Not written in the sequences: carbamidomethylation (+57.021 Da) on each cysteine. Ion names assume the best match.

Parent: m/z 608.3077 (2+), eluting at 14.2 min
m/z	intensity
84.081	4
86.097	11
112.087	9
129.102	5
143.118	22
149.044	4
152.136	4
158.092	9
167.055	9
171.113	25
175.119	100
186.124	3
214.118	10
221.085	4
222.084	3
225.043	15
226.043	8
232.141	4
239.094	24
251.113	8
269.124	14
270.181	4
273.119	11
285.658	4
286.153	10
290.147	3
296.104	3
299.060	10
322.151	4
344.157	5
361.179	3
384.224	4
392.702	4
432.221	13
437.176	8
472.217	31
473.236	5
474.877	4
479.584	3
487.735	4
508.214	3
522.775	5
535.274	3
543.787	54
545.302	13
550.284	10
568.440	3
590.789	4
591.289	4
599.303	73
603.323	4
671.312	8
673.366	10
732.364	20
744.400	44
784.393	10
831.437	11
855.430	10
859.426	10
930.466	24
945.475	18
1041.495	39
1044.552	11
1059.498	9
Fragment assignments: 175.119 (y1) | 290.147 (y2) | 361.179 (y3) | 432.221 (y4) | 545.302 (y5) | 673.366 (y6) | 744.400 (y7) | 859.426 (y8) | 930.466 (y9) | 543.787 (y10(2+)) | 286.153 (b2) | 472.217 (b4) | 671.312 (b6) | 784.393 (b7) | 392.702 (b7(2+)) | 855.430 (b8) | 1041.495 (b10) | 158.092 (y1-NH3) | 273.119 (y2-NH3) | 344.157 (y3-NH3) | 535.274 (y10-NH3(2+)) | 269.124 (b2-NH3) | 599.303 (precursor-H2O(2+)) | 384.224 (AQLA internal) | 86.097 (L/I immonium) | 112.087 (R-NH3 immonium)
Rank 1: ERADAQLAADR, near certain
PTMs: none
Molecular formula: C48H82N18O19
Calculated mass: 1214.6004 Da
Bonds covered: 10 of 10
From protein: ATP synthase subunit b (atpF, Q0RDB0)
Location: 125-135
Precursor neutral mass: 1214.601 Da
Residues whose order the peaks leave open: none

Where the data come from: Sample: Frankia alni ACN14a. enzyme=trypsin. Mass spectrometer used: Q Exactive.